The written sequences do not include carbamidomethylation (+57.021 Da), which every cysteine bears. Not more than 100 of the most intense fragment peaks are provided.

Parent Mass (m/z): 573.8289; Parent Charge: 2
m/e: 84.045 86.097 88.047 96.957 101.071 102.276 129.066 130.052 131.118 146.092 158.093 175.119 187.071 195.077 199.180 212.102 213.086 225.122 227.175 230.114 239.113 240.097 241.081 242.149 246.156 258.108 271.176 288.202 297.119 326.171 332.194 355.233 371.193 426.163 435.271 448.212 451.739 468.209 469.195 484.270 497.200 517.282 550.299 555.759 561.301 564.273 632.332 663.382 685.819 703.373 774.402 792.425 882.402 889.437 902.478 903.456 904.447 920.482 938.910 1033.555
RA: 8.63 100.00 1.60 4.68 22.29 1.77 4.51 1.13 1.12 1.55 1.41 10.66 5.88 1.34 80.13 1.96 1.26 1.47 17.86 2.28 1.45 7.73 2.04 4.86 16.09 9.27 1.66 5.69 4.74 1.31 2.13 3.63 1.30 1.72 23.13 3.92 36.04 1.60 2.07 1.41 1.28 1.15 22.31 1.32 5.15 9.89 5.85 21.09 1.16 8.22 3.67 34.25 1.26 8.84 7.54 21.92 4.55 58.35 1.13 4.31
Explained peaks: {"175.119": "y1", "288.202": "y2", "435.271": "y3", "550.299": "y4", "663.382": "y5", "332.194": "y5²⁺", "792.425": "y6", "920.482": "y7", "517.282": "y8²⁺", "227.175": "b2", "355.233": "b3", "484.270": "b4", "158.093": "y1-NH3", "271.176": "y2-NH3", "902.478": "y7-H2O", "903.456": "y7-NH3", "451.739": "y7-H2O²⁺", "199.180": "a2", "230.114": "internal QE-CO", "240.097": "internal QE-H2O", "242.149": "internal IQ", "258.108": "internal QE", "371.193": "internal IQE", "84.045": "imm. E-H2O", "86.097": "imm. L/I", "101.071": "imm. Q"}
Possible sequences:
1. LIQEIDFLR, 0.99
Modified residues: none | Calculated mass: 1145.6445 Da | Explained intensity: 81% | Precursor neutral mass: 1145.643 Da | Peptide ends: one end was not made by the enzyme

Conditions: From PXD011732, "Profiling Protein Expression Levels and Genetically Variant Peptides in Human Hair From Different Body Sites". organism=Homo sapiens. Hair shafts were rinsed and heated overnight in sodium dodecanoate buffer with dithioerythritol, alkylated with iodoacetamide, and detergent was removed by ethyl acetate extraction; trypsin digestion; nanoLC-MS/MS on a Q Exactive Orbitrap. The sample was digested using trypsin. The instrument was Q Exactive, and the fragmentation method was HCD.